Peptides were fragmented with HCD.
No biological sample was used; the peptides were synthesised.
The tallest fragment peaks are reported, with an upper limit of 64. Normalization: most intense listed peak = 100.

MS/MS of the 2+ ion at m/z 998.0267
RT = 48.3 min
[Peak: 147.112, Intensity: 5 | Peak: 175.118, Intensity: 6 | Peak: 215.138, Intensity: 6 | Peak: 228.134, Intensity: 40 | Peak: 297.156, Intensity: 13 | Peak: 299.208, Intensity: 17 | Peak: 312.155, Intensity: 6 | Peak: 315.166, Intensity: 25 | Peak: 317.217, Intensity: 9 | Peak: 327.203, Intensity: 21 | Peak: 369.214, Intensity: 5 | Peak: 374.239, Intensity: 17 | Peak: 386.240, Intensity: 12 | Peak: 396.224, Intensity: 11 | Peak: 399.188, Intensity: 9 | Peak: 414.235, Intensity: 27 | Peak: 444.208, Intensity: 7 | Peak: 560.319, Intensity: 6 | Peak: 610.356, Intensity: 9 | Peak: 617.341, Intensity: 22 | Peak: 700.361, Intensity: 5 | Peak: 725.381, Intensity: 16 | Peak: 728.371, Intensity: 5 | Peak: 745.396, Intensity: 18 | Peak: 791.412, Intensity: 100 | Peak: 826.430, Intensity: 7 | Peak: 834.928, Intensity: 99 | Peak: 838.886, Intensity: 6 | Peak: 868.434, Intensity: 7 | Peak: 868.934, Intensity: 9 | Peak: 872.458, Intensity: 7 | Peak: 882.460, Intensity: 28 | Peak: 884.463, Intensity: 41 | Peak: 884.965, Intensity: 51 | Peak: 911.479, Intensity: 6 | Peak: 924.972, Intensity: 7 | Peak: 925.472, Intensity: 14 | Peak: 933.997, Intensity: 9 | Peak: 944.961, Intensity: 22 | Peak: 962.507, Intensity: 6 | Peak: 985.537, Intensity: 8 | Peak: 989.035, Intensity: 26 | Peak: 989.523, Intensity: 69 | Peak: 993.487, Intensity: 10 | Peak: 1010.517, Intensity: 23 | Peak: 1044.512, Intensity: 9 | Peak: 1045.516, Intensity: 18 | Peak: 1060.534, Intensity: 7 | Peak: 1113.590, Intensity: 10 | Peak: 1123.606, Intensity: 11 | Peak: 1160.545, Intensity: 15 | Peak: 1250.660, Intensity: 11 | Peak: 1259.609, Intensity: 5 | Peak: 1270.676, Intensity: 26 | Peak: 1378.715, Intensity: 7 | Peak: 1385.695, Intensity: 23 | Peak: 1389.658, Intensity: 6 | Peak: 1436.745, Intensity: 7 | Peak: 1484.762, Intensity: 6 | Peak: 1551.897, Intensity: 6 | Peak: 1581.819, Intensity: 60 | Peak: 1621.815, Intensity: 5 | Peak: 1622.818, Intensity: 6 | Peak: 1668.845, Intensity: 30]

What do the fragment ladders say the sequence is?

The precursor sits at m/z 998.0267 with charge 2+, so the neutral mass is 1994.039 Da.

The y ladder begins at 19.018 (water plus a proton) and is read from the C-terminus:
y1 147.112: +128.094 = K
y3 317.217: +170.105 = a gap consistent with A + V, or G + L/I
y4 374.239: +57.022 = G
y5 560.319: +186.080 = W
y6 617.341: +57.022 = G
y7 745.396: +128.055 = Q
y8 882.460: +137.064 = H
y9 1010.517: +128.057 = Q
y10 1123.606: +113.089 = L/I
y11 1270.676: +147.070 = F
y12 1385.695: +115.019 = D
y13 1484.762: +99.067 = V
y14 1581.819: +97.057 = P
y15 1668.845: +87.026 = S
Gap between the last y ion and the whole peptide (MH+): 326.20 = a stretch of undetermined residues

Starting from a proton (1.007), the b series reads from the N-terminus:
b? 228.134: +227.127 = a gap consistent with A + R, or L/I + N, or Q + V
b? 327.203: +99.069 = V
b? 414.235: +87.032 = S
b? 610.356: +196.121 = a gap consistent with P + V
b? 725.381: +115.025 = D
b? 872.458: +147.077 = F
b? 985.537: +113.079 = L/I
b? 1113.590: +128.053 = Q
b? 1250.660: +137.070 = H
b? 1378.715: +128.055 = Q
b? 1621.815: +243.100 = a gap consistent with D + Q, or E + N, or G + W

That gives [gap 227.127]VSPVDFLQHQGWG[gap 170.105]K; these steps do not settle the rest. Each L may be isoleucine.

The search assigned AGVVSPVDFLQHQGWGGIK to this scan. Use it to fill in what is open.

AGV weighs 227.127, for the gap of 227.127.
GI weighs 170.106, for the gap of 170.105.
Total: 1994.037 Da calculated, 1994.039 Da from the precursor.

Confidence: 99%
Matched peaks:
- 147.112: y1
- 228.134: b3
- 299.208: y3-18
- 312.155: internal PVD
- 317.217: y3
- 327.203: b4
- 374.239: y4
- 386.240: a5
- 396.224: b5-18
- 399.188: internal SPVD
- 414.235: b5
- 560.319: y5
- 610.356: b7
- 617.341: y6
- 725.381: b8
- 728.371: y7-17
- 745.396: y7
- 791.412: y14^2+
- 834.928: y15^2+
- 868.434: b17^2+
- 868.934: b17^2+ isotope
- 872.458: b9
- 882.460: y8
- 884.463: y16^2+
- 884.965: y16^2+ isotope
- 924.972: b18^2+
- 925.472: b18^2+ isotope
- 933.997: y17^2+
- 962.507: y18^2+
- 985.537: b10
- 989.523: precursor-17^2+
- 993.487: y9-17
- 1010.517: y9
- 1113.590: b11
- 1123.606: y10
- 1250.660: b12
- 1270.676: y11
- 1378.715: b13
- 1385.695: y12
- 1484.762: y13
- 1581.819: y14
- 1621.815: b15
- 1622.818: b15 isotope
- 1668.845: y15